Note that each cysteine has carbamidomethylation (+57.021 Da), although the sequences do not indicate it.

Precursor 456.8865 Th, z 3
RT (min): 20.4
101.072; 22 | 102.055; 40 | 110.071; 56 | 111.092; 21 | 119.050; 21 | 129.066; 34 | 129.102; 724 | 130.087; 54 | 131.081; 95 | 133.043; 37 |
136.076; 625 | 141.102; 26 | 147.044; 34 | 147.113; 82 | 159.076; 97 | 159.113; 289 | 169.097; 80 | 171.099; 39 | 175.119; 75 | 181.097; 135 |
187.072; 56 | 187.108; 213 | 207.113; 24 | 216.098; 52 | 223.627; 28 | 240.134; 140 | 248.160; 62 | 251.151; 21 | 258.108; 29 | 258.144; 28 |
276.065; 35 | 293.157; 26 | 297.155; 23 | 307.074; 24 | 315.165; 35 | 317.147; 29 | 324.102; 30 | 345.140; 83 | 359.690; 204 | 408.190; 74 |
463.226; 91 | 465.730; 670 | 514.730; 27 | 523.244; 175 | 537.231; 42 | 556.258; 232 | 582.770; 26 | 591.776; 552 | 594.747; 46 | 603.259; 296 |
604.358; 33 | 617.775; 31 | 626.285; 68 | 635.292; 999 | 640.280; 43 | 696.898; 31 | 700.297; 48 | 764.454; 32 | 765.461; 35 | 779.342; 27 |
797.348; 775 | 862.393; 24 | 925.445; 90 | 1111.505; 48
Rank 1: VSAGEKPYECTK (confident, 99%)
Elemental formula: C58H93N15O21S; Theoretical neutral mass: 1367.6391 Da; Error: -1.1 ppm; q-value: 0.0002; Source protein: Zinc finger protein 57 (ZNF57, Q68EA5); Position in protein: 133-144; Neutral mass: 1367.638 Da; Order not shown by the fragments: none
Annotated peaks:
147.113	y1
248.160	y2
408.190	y3
537.231	y4
700.297	y5
797.348	y6
925.445	y7
463.226	y7++
1111.505	y9
556.258	y9++
591.776	y10++
635.292	y11++
187.108	b2
258.144	b3
315.165	b4
129.102	y1-H2O
130.087	y1-NH3
779.342	y6-H2O
582.770	y10-H2O++
626.285	y11-H2O++
169.097	b2-H2O
240.134	b3-H2O
297.155	b4-H2O
603.259	b11-NH3++
159.113	a2
101.072	int(AG-CO)
129.066	int(AG)
131.081	int(SA-CO)
159.076	int(SA)
187.072	int(GE)
216.098	int(SAG)
258.108	int(AGE)
345.140	int(SAGE)
102.055	Imm-E
133.043	Imm-C(cam)
136.076	Imm-Y

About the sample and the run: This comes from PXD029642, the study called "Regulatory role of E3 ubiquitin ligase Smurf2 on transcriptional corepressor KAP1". Material from Homo sapiens was analysed. HEK293T cells co-transfected (PEI); NP-40 lysis; anti-FLAG (or anti-MYC) immunoprecipitation; urea elution; LC-MS/MS on Q Exactive; Proteome Discoverer searches including GlyGly (ubiquitin remnant) and phospho modifications. The proteins were cleaved with trypsin. Instrument used: Q Exactive. Fragmentation used: HCD.